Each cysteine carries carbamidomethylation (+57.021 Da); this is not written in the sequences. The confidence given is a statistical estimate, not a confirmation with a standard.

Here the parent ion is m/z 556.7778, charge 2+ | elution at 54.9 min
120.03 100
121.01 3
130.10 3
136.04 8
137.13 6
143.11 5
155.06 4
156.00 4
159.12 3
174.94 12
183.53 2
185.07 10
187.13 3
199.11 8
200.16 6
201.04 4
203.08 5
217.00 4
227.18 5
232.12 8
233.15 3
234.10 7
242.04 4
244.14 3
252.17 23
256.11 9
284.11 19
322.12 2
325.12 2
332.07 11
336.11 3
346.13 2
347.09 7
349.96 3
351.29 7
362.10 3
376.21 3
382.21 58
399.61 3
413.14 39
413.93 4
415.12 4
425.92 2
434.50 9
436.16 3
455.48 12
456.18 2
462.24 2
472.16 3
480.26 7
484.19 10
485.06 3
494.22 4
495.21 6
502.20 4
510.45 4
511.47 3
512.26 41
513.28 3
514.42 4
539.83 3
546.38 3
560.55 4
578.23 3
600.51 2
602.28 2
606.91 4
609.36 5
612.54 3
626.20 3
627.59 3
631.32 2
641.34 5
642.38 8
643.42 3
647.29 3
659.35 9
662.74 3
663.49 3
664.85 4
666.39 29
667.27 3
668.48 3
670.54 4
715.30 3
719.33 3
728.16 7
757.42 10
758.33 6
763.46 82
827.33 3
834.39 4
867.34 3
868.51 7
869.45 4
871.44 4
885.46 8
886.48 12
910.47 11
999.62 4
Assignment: DSFPWEVPK[+8.0142]
Match confidence: 0.99
Other possibilities: none close
PTMs: a heavy SILAC label on K9 | Monoisotopic mass: 1111.5430 Da | Share of listed intensity explained: 44% | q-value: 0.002 | Source protein: S-adenosylmethionine synthase isoform type-2 (MAT2A, P31153) | Residues: 383-391 | Stretches of unproven order: D1-S2
Marked peaks:
120.03,F immonium
763.46,y6
382.21,y6(2+)
666.39,y5
252.17,y2
174.94,a2
910.47,y7
332.07,b3-18
185.07,b2-18
351.29,y3
480.26,y4
203.08,b2
155.06,y1
159.12,W immonium
667.27,y5+i
322.12,a3
462.24,y4-18

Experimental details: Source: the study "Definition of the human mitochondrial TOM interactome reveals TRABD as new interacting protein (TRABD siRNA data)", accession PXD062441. This sample is of Homo sapiens origin. Recorded for this sample: strain: HEK293 Flp-In T-REx; material: whole cell lysate; medium: SILAC DMEM high glucose with 10% dialyzed FBS; time: 72 h after siRNA transfection; silac mix: TRABD siRNA versus non-targeting siRNA. Protease for the digest: trypsin. The instrument was Orbitrap Ascend, and the fragmentation method was HCD. The fragment scans are low resolution (about ±0.5 m/z).